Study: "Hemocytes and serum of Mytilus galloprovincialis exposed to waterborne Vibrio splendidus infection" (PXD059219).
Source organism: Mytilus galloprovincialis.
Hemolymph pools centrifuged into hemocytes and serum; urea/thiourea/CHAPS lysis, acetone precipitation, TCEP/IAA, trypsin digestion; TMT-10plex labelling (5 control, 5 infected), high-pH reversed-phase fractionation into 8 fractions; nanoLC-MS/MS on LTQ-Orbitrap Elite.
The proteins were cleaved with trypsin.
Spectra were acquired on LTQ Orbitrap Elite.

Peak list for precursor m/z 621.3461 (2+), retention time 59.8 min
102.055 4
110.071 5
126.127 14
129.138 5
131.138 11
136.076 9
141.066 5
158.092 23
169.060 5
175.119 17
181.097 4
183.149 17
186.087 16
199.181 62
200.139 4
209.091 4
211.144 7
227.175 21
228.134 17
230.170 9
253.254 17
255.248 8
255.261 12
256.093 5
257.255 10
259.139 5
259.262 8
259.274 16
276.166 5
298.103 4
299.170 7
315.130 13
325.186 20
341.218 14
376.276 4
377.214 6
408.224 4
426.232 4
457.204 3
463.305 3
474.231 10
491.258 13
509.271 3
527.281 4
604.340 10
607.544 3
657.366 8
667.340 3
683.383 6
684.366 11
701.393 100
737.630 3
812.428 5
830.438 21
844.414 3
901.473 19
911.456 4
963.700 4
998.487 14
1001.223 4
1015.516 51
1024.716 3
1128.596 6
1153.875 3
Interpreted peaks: 175.119 (y1), 276.166 (y2), 377.214 (y3), 491.258 (y4), 604.340 (y5), 701.393 (y6), 830.438 (y7), 901.473 (y8), 1015.516 (y9), 1128.596 (y10), 227.175 (b2), 341.218 (b3), 158.092 (y1-NH3), 259.139 (y2-NH3), 474.231 (y4-NH3), 683.383 (y6-H2O), 684.366 (y6-NH3), 812.428 (y7-H2O), 998.487 (y9-NH3), 199.181 (a2), 183.149 (internal-PI-CO), 186.087 (internal-NA), 200.139 (internal-IN-CO), 211.144 (internal-PI), 228.134 (internal-IN), 299.170 (internal-INA), 315.130 (internal-NAE), 325.186 (internal-PIN), 426.232 (internal-PINT), 527.281 (internal-PINTT), 102.055 (E immonium)
Peptide call: IINAEPINTTR - 99%
Modifications: none; Formula: C53H92N16O18; Bond coverage: 10 of 10; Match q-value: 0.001; From protein: phenylalanine--tRNA ligase (MGAL_10B027960, A0A8B6EBF2); Measured neutral mass: 1240.678 Da